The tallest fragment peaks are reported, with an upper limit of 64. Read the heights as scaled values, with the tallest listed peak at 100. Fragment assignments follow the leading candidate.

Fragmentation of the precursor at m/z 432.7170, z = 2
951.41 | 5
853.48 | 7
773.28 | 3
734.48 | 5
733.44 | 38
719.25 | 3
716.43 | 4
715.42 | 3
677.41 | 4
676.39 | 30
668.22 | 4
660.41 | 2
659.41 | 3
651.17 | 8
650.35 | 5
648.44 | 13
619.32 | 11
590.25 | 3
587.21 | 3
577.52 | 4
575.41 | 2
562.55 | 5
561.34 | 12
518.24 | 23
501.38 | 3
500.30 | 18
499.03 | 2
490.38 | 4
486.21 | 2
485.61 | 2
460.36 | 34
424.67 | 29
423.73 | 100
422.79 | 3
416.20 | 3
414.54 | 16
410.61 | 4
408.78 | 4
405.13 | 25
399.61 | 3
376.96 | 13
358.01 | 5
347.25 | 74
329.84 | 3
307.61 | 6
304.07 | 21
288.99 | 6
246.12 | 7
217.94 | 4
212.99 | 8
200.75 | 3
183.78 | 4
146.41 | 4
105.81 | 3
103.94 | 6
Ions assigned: y2 (246.12) | b3 (304.07) | y3 (347.25) | b4 (405.13) | parent-18(2+) (423.73) | y4 (460.36) | b5-18 (500.30) | b5-18 M+1 (501.38) | b5 (518.24) | y5 (561.34) | b6 (619.32) | y6-17 (659.41) | y6 (676.39) | y6 M+1 (677.41) | y7-18 (715.42) | y7-17 (716.43) | y7 (733.44) | y7 M+1 (734.48)
Rank 1: MGDTITAR - 99%
Mods: none
Calculated mass: 863.4171 Da
Bond coverage: 6 of 7
From protein: Dehydratase domain-containing protein, MaoC-like (dnm_047770, A0A975BNJ6)
Residues: 94-101
Taxon: Desulfonema magnum
Observed mass: 863.419 Da
Stretches of unproven order: A7-R8

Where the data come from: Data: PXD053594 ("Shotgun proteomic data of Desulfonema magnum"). Sample species: Desulfonema magnum str. Montpellier. Experimental condition: material: cells; medium: butyrate; extract: whole-cell lysate, in-solution tryptic digest (shotgun). Enzymatic digestion was performed using trypsin. Data acquired on Bruker Daltonics amaZon series. Fragment tolerance: 0.5 m/z.